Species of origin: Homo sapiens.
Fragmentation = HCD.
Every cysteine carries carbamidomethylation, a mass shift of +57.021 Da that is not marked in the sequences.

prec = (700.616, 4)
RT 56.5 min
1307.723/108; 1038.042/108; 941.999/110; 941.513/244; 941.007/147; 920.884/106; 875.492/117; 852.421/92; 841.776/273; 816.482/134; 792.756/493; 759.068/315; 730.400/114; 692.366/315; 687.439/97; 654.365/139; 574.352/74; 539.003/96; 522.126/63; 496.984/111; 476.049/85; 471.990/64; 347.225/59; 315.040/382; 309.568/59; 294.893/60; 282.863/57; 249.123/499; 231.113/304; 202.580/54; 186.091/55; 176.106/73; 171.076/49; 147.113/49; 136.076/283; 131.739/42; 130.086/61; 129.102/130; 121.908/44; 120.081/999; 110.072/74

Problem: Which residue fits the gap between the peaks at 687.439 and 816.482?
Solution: Measured gap 129.043 versus residue mass 129.043: a match to glutamate (E).

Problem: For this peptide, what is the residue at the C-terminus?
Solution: K, that is, lysine.

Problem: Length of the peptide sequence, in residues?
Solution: Length: 24 residues.

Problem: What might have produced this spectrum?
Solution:
#1 EFFTSIGHMTDLIYAEKELVQSLK (90%)

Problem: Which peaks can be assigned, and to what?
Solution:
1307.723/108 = y11; 1038.042/108 = y18^2; 941.999/110 = n/a; 941.513/244 = y16^2+i; 941.007/147 = y16^2; 920.884/106 = n/a; 875.492/117 = y15^2; 852.421/92 = n/a; 841.776/273 = y22^3; 816.482/134 = y7; 792.756/493 = y21^3; 759.068/315 = y20^3; 730.400/114 = n/a; 692.366/315 = y18^3; 687.439/97 = y6; 654.365/139 = y11^2; 574.352/74 = y5; 539.003/96 = n/a; 522.126/63 = n/a; 496.984/111 = n/a; 476.049/85 = n/a; 471.990/64 = n/a; 347.225/59 = y3; 315.040/382 = n/a; 309.568/59 = n/a; 294.893/60 = n/a; 282.863/57 = n/a; 249.123/499 = a2; 231.113/304 = n/a; 202.580/54 = n/a; 186.091/55 = n/a; 176.106/73 = n/a; 171.076/49 = n/a; 147.113/49 = y1; 136.076/283 = immonium Y; 131.739/42 = n/a; 130.086/61 = y1-17; 129.102/130 = y1-18; 121.908/44 = n/a; 120.081/999 = immonium F; 110.072/74 = immonium H

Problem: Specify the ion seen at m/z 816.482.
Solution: For m/z 816.482, the assignment is y7: the last 7 residues (ELVQSLK), charge 1+.

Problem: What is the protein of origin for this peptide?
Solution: Prolyl 4-hydroxylase subunit alpha-2 (P4HA2, O15460), residues 22 to 45.

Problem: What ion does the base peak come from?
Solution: The signal at m/z 120.081 is annotated immonium F: the immonium ion of phenylalanine.